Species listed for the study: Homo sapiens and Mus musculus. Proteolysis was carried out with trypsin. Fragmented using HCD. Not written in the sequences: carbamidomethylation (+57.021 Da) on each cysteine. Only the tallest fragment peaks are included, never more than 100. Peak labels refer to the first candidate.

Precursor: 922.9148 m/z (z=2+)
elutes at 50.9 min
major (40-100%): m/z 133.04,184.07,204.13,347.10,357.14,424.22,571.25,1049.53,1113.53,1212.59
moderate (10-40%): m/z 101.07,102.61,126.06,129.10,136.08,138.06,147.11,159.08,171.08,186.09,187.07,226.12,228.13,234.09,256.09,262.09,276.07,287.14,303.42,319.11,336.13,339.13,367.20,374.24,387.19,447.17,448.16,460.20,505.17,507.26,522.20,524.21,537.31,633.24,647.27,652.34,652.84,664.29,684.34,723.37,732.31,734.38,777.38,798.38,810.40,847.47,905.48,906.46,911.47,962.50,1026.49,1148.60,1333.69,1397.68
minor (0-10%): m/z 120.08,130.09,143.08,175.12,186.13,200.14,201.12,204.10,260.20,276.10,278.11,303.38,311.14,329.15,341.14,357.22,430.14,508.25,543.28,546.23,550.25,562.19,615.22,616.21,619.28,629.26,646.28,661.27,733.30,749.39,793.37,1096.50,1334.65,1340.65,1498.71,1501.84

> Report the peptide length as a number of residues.
A total of 17 residues.

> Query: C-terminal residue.
Lysine (K).

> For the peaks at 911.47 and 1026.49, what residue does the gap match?
With a residue mass of 115.03, aspartate (D) matches the gap of 115.02.

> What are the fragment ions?
| m/z | ion |
|---|---|
| 147.11 | y1 |
| 204.13 | y2 |
| 367.20 | y3 |
| 424.22 | y4 |
| 571.25 | y5 |
| 684.34 | y6 |
| 798.38 | y7 |
| 911.47 | y8 |
| 1026.49 | y9 |
| 1113.53 | y10 |
| 1212.59 | y11 |
| 1340.65 | y12 |
| 1397.68 | y13 |
| 1498.71 | y14 |
| 187.07 | b2 |
| 347.10 | b3 |
| 448.16 | b4 |
| 505.17 | b5 |
| 633.24 | b6 |
| 732.31 | b7 |
| 129.10 | y1-H2O |
| 130.09 | y1-NH3 |
| 186.13 | y2-H2O |
| 507.26 | y5-CH4SO |
| 734.38 | y7-CH4SO |
| 847.47 | y8-CH4SO |
| 962.50 | y9-CH4SO |
| 1049.53 | y10-CH4SO |
| 1096.50 | y10-NH3 |
| 1148.60 | y11-CH4SO |
| 430.14 | b4-H2O |
| 615.22 | b6-H2O |
| 616.21 | b6-NH3 |
| 159.08 | a2 |
| 319.11 | a3 |
| 278.11 | GYG internal |
| 287.14 | TGQ internal |
| 447.17 | CTGQ internal |
| 101.07 | Q immonium |
| 133.04 | C(cam) immonium |
| 136.08 | Y immonium |

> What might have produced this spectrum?
ADCTGQVSDINLM[+15.9949]GYGK
P(correct): 99%